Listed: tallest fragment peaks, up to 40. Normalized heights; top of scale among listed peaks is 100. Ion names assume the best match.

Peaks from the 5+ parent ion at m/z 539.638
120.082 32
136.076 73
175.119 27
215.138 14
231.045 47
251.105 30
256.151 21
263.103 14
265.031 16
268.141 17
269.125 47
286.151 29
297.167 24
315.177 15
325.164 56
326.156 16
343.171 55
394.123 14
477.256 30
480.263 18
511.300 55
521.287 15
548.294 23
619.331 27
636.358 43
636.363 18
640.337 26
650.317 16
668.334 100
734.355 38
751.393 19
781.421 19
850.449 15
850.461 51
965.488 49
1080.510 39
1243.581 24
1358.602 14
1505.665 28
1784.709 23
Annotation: imm(F) (120.082); imm(Y) (136.076); y(1) (175.119); int(FD) (263.103); b(2)-H2O (268.141); b(2)-NH3 (269.125); b(2) (286.151); a(3) (315.177); b(3)-H2O (325.164); b(6)-NH3^2 (326.156); b(3) (343.171); int(DYD) (394.123); y(3)-NH3 (477.256); b(5)-H2O (521.287); y(4)-NH3 (548.294); y(5)-NH3 (619.331); y(5) (636.358); a(6) (640.337); b(6)-H2O (650.317); b(6) (668.334); y(6)-NH3 (734.355); y(6) (751.393); b(7) (781.421); y(7) (850.449); y(8) (965.488); y(9) (1080.510); y(10) (1243.581); y(11) (1358.602); y(12) (1505.665)
Match: ERGPVEIC[Glutathione]FDYDDVDAAYRR
Confidence: probable, 90%
Other candidates: -
Mods: glutathionylation on C8
Theoretical neutral mass: 2693.1486 Da
Explained intensity: 74%
Bond coverage: 13 of 19
Measured neutral mass: 2693.154 Da

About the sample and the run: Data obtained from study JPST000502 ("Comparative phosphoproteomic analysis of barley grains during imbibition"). Sample conditions: organism: Hordeum vulgare; strain: Golden Promise; material: embryo; extract: phosphopeptide enrichment (HAMMOC, titania). For digestion, trypsin was used. The mass spectrometer was TripleTOF 5600.